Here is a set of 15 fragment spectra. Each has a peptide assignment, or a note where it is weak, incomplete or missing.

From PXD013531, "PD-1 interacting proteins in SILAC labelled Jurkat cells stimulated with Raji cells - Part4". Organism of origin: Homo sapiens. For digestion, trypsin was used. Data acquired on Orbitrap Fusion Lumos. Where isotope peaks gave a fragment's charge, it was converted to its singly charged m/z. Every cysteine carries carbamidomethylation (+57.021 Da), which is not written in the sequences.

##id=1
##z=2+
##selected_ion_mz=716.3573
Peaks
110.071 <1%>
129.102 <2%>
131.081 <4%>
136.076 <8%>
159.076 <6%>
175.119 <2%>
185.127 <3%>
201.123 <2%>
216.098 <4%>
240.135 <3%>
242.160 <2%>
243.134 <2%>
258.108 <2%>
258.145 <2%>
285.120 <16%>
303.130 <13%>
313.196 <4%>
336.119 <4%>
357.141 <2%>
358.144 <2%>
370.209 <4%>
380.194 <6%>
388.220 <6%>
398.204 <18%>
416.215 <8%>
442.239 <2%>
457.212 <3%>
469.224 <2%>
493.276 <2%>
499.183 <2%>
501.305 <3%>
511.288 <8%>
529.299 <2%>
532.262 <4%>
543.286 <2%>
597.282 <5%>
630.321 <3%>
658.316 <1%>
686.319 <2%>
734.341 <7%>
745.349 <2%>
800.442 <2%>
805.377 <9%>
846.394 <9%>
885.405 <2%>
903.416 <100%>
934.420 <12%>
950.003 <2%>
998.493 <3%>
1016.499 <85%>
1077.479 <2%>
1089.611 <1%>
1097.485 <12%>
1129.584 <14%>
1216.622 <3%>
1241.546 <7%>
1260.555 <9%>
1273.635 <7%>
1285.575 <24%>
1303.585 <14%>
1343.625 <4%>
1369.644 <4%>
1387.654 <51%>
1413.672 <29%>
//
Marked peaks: [(242.160, "y(2)"), (313.196, "y(3)"), (442.239, "y(4)"), (543.286, "y(5)"), (630.321, "y(6)"), (846.394, "y(8)"), (903.416, "y(9)"), (1016.499, "y(10)"), (1129.584, "y(11)"), (1216.622, "y(12)"), (1273.635, "y(13)"), (159.076, "b(2)"), (216.098, "b(3)"), (303.130, "b(4)"), (416.215, "b(5)"), (529.299, "b(6)"), (885.405, "y(9)-H2O"), (998.493, "y(10)-H2O"), (285.120, "b(4)-H2O"), (398.204, "b(5)-H2O"), (511.288, "b(6)-H2O"), (131.081, "a(2)"), (388.220, "a(5)"), (501.305, "a(6)"), (201.123, "internal SI"), (240.135, "internal GSI-H2O"), (258.145, "internal GSI")]
Match: SAGSILGESSTEASK(+8.01) (prob. 0.99)
Mods: a heavy SILAC label on K15; Precursor error: +1.4 ppm; Bonds covered: 11 of 14; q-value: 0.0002

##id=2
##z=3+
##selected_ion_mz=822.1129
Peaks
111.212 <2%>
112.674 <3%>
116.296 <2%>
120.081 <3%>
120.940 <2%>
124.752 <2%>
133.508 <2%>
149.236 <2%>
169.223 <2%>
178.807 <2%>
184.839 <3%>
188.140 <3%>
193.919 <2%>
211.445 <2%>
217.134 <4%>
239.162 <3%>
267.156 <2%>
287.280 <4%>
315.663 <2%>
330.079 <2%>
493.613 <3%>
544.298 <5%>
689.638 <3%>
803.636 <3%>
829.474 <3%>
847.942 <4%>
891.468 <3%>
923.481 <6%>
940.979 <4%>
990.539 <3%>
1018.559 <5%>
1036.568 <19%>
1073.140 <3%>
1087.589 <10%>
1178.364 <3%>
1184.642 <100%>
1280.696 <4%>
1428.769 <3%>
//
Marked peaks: [(891.468, "y(9)"), (990.539, "y(10)"), (1087.589, "y(11)"), (544.298, "y(11)^2+"), (1184.642, "y(12)"), (1428.769, "y(14)"), (923.481, "b(9)"), (1036.568, "b(10)"), (1280.696, "b(12)"), (1018.559, "b(10)-H2O"), (120.081, "immonium F")]
Match: LPQTPLDTGIPFPPVFSTSSAGVK(+8.01) (prob. 0.90)
Mods: a heavy SILAC label on K24; Precursor error: +1.1 ppm; Bonds covered: 6 of 23; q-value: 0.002

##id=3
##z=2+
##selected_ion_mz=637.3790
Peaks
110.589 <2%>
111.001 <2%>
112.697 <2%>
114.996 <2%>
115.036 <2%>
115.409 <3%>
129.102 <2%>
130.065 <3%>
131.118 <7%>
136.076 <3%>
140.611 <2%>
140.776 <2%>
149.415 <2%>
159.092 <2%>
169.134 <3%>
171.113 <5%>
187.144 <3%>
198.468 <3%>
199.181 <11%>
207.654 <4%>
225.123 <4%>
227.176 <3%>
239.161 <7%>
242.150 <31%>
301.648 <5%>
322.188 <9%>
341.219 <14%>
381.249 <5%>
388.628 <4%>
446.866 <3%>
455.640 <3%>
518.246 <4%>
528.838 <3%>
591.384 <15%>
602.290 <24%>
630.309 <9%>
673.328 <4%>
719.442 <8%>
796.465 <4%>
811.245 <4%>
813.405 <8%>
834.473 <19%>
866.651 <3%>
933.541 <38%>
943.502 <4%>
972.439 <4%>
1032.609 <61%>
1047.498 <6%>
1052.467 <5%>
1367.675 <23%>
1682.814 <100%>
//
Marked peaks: [(381.249, "y(3)"), (591.384, "y(5)"), (719.442, "y(6)"), (834.473, "y(7)"), (933.541, "y(8)"), (1032.609, "y(9)"), (242.150, "b(2)"), (341.219, "b(3)"), (225.123, "b(2)-NH3")]
Match: LQVVDQPLPVR(+10.01) (prob. 0.99)
Mods: a heavy SILAC label on R11; Precursor error: +0.4 ppm; Bonds covered: 6 of 10; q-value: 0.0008

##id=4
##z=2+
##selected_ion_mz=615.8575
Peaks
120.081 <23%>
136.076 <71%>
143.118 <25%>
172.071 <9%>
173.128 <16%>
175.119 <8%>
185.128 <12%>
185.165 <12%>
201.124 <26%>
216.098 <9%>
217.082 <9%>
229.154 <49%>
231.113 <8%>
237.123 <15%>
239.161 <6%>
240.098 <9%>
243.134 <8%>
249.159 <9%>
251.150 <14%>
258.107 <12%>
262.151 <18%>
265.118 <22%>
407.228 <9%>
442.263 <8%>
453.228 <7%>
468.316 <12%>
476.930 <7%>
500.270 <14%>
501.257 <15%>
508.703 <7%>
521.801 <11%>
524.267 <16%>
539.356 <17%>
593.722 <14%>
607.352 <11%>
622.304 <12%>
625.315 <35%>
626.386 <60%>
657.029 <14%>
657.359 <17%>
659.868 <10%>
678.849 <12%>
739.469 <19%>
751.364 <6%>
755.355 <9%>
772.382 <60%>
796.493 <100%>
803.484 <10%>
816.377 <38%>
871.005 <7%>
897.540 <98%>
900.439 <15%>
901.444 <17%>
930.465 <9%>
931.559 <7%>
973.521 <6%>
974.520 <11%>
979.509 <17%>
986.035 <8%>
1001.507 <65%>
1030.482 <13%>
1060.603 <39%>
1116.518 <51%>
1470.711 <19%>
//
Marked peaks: [(185.128, "y(1)"), (468.316, "y(4)"), (539.356, "y(5)"), (626.386, "y(6)"), (739.469, "y(7)"), (796.493, "y(8)"), (897.540, "y(9)"), (1060.603, "y(10)"), (521.801, "y(10)-H2O^2+"), (143.118, "a(2)"), (216.098, "internal SAG"), (136.076, "immonium Y")]
Match: GIYTGLSAGLLR(+10.01) (prob. 0.99)
Mods: a heavy SILAC label on R12; Precursor error: -0.2 ppm; Bonds covered: 8 of 11; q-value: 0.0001

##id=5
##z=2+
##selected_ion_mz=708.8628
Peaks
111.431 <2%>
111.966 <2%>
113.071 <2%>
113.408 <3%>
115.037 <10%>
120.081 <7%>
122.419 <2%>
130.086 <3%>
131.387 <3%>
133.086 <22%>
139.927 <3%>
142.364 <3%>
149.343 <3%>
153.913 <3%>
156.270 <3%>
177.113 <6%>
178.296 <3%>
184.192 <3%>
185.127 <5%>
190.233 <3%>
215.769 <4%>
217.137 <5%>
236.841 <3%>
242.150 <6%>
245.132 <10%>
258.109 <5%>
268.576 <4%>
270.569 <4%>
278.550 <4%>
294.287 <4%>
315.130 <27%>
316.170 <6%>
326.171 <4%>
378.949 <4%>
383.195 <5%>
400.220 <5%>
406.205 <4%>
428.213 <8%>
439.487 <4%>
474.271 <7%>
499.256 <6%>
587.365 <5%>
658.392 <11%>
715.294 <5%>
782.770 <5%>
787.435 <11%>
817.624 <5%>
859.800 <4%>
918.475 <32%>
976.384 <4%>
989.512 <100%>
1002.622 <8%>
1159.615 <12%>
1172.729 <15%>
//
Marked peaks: [(185.127, "y(1)"), (474.271, "y(4)"), (658.392, "y(6)"), (787.435, "y(7)"), (918.475, "y(8)"), (989.512, "y(9)"), (1159.615, "y(11)"), (258.109, "b(3)"), (315.130, "b(4)"), (428.213, "b(5)"), (499.256, "b(6)"), (400.220, "a(5)"), (242.150, "internal AGI"), (316.170, "internal IAM"), (120.081, "immonium F")]
Match: DAAGIAMEAIAFAR(+10.01) (prob. 0.99)
Mods: a heavy SILAC label on R14; Precursor error: +0.3 ppm; Bonds covered: 8 of 13; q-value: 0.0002

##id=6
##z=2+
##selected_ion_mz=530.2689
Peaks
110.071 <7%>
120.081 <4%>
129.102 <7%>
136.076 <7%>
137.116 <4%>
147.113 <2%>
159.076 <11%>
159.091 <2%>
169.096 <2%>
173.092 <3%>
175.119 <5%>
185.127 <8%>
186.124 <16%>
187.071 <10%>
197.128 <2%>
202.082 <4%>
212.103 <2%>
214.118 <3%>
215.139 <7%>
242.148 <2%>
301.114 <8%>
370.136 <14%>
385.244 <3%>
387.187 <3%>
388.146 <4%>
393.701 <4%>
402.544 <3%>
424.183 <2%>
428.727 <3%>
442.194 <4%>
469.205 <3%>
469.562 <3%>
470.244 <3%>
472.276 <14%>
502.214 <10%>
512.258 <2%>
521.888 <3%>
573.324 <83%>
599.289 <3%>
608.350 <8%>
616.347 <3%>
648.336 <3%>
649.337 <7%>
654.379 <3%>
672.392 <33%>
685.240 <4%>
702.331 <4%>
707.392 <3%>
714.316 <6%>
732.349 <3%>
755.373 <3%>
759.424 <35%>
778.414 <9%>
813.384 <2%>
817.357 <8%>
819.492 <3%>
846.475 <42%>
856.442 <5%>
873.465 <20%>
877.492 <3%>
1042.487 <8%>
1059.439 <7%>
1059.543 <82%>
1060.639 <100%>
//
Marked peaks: [(185.127, "y(1)"), (385.244, "y(3)"), (472.276, "y(4)"), (573.324, "y(5)"), (672.392, "y(6)"), (759.424, "y(7)"), (873.465, "y(8)"), (187.071, "b(2)"), (301.114, "b(3)"), (388.146, "b(4)"), (654.379, "y(6)-H2O"), (856.442, "y(8)-NH3"), (428.727, "y(8)-NH3^2+"), (370.136, "b(4)-H2O"), (469.205, "b(5)-H2O"), (159.076, "a(2)")]
Match: DANSVTSSLR(+10.01) (prob. 0.99)
Mods: a heavy SILAC label on R10; Precursor error: +0.1 ppm; Bonds covered: 7 of 9; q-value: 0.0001

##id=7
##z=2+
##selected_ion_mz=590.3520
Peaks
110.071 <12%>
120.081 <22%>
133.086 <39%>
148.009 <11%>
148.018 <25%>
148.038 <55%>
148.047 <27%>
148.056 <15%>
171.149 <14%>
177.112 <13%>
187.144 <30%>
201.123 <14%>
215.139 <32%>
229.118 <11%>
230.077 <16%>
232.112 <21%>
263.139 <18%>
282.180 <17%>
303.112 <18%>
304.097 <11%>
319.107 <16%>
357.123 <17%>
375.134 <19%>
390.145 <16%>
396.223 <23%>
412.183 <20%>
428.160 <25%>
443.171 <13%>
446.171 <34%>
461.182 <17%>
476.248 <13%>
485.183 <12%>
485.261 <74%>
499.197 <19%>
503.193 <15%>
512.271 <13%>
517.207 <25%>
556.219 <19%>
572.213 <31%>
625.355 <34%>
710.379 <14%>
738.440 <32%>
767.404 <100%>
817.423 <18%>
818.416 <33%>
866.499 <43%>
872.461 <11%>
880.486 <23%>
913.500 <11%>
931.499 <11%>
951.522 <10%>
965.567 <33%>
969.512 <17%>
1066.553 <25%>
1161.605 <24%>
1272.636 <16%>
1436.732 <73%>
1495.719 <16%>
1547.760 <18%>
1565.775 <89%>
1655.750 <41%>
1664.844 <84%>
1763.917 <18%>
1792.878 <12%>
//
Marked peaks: [(282.180, "y(2)"), (512.271, "y(4)"), (625.355, "y(5)"), (738.440, "y(6)"), (866.499, "y(7)"), (965.567, "y(8)"), (215.139, "b(2)"), (187.144, "a(2)")]
Match: TLVQILTEPR(+10.01) (prob. 0.90)
Mods: a heavy SILAC label on R10; Precursor error: -0.3 ppm; Bonds covered: 6 of 9; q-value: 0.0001

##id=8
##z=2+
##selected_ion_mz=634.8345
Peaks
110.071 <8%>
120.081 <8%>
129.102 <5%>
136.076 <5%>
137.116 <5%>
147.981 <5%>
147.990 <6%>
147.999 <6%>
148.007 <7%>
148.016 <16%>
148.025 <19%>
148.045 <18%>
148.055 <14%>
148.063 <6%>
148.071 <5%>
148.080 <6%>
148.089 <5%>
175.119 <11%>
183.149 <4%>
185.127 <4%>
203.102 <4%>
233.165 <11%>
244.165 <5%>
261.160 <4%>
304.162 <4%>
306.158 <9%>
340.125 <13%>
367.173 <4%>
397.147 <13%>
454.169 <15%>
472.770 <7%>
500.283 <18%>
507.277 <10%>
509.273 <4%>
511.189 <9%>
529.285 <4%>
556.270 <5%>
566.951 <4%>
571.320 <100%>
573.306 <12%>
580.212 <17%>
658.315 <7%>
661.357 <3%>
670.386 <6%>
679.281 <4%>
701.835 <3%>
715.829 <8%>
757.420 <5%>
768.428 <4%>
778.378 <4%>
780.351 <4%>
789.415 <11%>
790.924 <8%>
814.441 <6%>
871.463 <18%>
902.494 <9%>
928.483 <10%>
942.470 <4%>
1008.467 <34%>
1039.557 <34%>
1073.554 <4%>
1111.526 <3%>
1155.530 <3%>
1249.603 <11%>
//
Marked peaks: [(185.127, "y(1)"), (661.357, "y(5)"), (789.415, "y(6)"), (902.494, "y(7)"), (1039.557, "y(8)"), (367.173, "b(3)"), (110.071, "immonium H"), (120.081, "immonium F")]
Match: TQHLQELFSR(+10.01) (prob. 0.75); alternatively other (prob. 0.25)

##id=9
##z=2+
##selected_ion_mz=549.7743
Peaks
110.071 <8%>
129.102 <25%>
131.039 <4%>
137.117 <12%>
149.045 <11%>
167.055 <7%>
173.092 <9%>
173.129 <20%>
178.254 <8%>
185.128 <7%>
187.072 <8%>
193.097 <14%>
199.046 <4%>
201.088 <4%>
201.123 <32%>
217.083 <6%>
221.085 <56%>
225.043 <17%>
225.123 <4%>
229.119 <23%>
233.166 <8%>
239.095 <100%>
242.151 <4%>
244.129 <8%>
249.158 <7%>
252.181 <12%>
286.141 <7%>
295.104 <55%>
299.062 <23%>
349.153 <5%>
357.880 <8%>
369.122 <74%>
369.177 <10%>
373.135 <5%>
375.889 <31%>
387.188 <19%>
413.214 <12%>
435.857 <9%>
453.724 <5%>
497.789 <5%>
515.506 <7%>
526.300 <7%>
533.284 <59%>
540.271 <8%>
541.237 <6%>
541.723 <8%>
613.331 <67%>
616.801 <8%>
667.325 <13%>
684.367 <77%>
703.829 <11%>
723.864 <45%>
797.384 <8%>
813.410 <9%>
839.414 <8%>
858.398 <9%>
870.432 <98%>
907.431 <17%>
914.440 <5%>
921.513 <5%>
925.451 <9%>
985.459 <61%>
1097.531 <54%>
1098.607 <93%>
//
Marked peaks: [(185.128, "y(1)"), (413.214, "y(3)"), (526.300, "y(4)"), (613.331, "y(5)"), (684.367, "y(6)"), (813.410, "y(7)"), (870.432, "y(8)"), (985.459, "y(9)"), (229.119, "b(2)"), (286.141, "b(3)"), (201.123, "a(2)"), (373.135, "internal DGEA")]
Match: LDGEASINNR(+10.01) (prob. 0.99)
Mods: a heavy SILAC label on R10; Precursor error: -0.0 ppm; Bonds covered: 8 of 9; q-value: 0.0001

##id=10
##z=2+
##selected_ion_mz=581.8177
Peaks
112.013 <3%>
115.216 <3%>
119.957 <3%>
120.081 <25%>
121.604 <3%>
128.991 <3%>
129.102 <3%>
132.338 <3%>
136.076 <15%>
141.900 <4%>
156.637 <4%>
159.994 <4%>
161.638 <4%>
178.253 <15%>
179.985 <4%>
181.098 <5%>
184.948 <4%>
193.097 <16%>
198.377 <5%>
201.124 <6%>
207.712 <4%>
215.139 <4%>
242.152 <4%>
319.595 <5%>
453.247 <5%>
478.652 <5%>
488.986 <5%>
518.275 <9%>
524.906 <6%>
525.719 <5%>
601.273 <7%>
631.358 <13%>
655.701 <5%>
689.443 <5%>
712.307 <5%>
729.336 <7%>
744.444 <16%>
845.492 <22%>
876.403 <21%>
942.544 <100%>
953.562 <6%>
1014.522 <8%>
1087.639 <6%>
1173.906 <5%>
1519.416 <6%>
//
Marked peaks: [(518.275, "y(3)"), (631.358, "y(4)"), (744.444, "y(5)"), (845.492, "y(6)"), (942.544, "y(7)"), (193.097, "a(2)"), (215.139, "internal TL"), (120.081, "immonium F"), (136.076, "immonium Y")]
Match: GYPTLLWFR(+10.01) (prob. 0.99)
Mods: a heavy SILAC label on R9; Precursor error: -0.2 ppm; Bonds covered: 5 of 8; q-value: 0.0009

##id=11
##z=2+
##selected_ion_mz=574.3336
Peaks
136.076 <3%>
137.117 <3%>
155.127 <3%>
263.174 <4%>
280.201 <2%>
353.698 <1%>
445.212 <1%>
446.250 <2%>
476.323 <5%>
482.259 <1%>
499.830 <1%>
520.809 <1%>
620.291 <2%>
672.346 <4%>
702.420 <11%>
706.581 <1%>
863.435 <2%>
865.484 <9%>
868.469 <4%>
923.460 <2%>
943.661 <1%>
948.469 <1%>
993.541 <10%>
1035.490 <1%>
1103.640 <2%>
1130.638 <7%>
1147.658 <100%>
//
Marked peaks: [(155.127, "y(1)"), (446.250, "y(3)"), (672.346, "y(5)"), (868.469, "y(7)"), (280.201, "b(2)"), (476.323, "b(4)"), (702.420, "b(6)"), (865.484, "b(7)"), (993.541, "b(8)"), (137.117, "y(1)-H2O"), (263.174, "b(2)-NH3"), (1147.658, "prec"), (136.076, "immonium Y")]
Match: IR(+10.01)PVPEYQK(+8.01) (prob. 0.99)
Mods: a heavy SILAC label on R2 and a heavy SILAC label on K9; Precursor error: +0.9 ppm; Bonds covered: 5 of 8; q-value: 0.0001

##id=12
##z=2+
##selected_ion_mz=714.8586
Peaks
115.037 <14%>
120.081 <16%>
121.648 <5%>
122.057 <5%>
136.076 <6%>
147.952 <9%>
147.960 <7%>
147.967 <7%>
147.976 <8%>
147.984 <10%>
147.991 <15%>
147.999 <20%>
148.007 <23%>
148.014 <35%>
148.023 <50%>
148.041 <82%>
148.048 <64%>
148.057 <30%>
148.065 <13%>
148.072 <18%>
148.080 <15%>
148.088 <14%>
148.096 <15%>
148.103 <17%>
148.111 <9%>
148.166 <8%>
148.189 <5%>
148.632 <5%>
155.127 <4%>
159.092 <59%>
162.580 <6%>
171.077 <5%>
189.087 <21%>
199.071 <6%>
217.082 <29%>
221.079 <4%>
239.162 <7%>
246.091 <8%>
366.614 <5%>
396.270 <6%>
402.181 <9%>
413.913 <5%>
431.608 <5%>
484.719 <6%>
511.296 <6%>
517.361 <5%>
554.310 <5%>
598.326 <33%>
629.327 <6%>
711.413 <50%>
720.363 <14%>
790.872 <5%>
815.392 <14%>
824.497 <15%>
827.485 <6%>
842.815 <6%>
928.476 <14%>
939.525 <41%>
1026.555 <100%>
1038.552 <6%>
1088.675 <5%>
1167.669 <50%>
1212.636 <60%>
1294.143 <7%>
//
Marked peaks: [(155.127, "y(1)"), (396.270, "y(3)"), (511.296, "y(4)"), (598.326, "y(5)"), (711.413, "y(6)"), (824.497, "y(7)"), (939.525, "y(8)"), (1026.555, "y(9)"), (1212.636, "y(10)"), (217.082, "b(2)"), (199.071, "b(2)-H2O"), (189.087, "a(2)"), (159.092, "immonium W")]
Match: SEWSDLLSDLQK(+8.01) (prob. 0.99)
Mods: a heavy SILAC label on K12; Precursor error: +0.2 ppm; Bonds covered: 9 of 11; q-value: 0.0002

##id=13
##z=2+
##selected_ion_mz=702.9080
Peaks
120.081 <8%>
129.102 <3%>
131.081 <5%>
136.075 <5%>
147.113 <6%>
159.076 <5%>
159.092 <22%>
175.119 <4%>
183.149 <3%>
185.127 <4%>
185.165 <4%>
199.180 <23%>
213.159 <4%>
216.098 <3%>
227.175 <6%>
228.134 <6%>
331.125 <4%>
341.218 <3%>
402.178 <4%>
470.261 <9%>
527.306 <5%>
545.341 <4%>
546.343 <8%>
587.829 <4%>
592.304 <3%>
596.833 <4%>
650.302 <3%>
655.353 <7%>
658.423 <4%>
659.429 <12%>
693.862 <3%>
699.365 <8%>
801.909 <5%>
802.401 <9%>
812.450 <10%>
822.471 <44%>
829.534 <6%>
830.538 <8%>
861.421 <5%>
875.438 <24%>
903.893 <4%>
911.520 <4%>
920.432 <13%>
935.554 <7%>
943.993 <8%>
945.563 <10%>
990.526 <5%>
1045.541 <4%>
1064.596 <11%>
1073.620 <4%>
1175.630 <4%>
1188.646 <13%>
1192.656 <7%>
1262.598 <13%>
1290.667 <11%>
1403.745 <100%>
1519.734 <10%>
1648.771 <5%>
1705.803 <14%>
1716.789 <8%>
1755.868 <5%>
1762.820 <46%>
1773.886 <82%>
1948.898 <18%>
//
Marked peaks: [(185.127, "y(1)"), (822.471, "y(7)"), (935.554, "y(8)"), (1064.596, "y(9)"), (1192.656, "y(10)"), (596.833, "y(10)^2+"), (213.159, "b(2)"), (341.218, "b(3)"), (470.261, "b(4)"), (1175.630, "y(10)-NH3"), (587.829, "y(10)-H2O^2+"), (185.165, "a(2)")]
Match: IVQELPQLLDAR(+10.01) (prob. 0.70); alternatively other (prob. 0.30)

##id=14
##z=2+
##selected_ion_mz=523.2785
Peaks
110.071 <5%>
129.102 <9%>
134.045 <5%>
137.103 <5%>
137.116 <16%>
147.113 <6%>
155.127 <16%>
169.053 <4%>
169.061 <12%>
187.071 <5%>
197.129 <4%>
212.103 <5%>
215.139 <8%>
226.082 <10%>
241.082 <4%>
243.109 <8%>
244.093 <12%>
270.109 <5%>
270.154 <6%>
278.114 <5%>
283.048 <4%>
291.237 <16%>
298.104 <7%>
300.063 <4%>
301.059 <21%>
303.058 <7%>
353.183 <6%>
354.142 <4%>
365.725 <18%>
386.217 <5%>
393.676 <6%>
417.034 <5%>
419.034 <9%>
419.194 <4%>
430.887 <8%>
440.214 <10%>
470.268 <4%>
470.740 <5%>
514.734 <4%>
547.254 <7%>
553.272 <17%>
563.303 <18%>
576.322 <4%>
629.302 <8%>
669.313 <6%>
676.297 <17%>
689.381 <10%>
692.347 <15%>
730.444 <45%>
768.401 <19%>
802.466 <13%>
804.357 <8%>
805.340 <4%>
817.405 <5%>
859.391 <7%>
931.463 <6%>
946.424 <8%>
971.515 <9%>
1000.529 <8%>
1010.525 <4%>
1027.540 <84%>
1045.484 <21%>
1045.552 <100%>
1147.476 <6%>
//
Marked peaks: [(155.127, "y(1)"), (291.237, "y(2)"), (730.444, "y(6)"), (365.725, "y(6)^2+"), (187.071, "b(2)"), (137.116, "y(1)-H2O"), (169.061, "b(2)-H2O"), (298.104, "b(3)-H2O"), (1045.552, "prec")]
Match: EGEPNLDK(+8.01)K(+8.01) (prob. 0.99)
Mods: a heavy SILAC label on K8 and a heavy SILAC label on K9; Precursor error: +0.2 ppm; Bonds covered: 4 of 8; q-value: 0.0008

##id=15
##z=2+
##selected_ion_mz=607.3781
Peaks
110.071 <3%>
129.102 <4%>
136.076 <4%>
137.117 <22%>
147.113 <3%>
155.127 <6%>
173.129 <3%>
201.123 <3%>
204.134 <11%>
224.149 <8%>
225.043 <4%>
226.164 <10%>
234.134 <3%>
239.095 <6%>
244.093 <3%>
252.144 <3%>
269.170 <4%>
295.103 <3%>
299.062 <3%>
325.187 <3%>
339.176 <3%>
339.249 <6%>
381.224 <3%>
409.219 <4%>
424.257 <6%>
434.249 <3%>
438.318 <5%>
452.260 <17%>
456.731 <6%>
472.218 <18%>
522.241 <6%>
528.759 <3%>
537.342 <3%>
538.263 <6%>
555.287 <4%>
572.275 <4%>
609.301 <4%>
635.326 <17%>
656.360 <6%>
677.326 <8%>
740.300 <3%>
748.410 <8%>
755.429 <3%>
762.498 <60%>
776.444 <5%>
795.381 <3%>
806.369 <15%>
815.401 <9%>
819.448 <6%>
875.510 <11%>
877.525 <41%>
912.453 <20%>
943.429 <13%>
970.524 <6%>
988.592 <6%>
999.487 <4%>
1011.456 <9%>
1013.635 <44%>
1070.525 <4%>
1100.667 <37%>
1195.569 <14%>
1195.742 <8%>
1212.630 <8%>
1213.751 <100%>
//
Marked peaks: [(155.127, "y(1)"), (226.164, "y(2)"), (339.249, "y(3)"), (438.318, "y(4)"), (762.498, "y(7)"), (877.525, "y(8)"), (1013.635, "y(9)"), (1100.667, "y(10)"), (201.123, "b(2)"), (452.260, "b(4)"), (776.444, "b(7)"), (875.510, "b(8)"), (988.592, "b(9)"), (137.117, "y(1)-H2O"), (434.249, "b(4)-H2O"), (173.129, "a(2)"), (1213.751, "prec"), (325.187, "internal PNI"), (339.176, "internal SK(+8.01)D"), (424.257, "internal PNIV"), (537.342, "internal PNIVI")]
Match: LSK(+8.01)DPNIVIAK(+8.01) (prob. 0.99)
Mods: a heavy SILAC label on K3 and a heavy SILAC label on K11; Precursor error: +0.3 ppm; Bonds covered: 8 of 10; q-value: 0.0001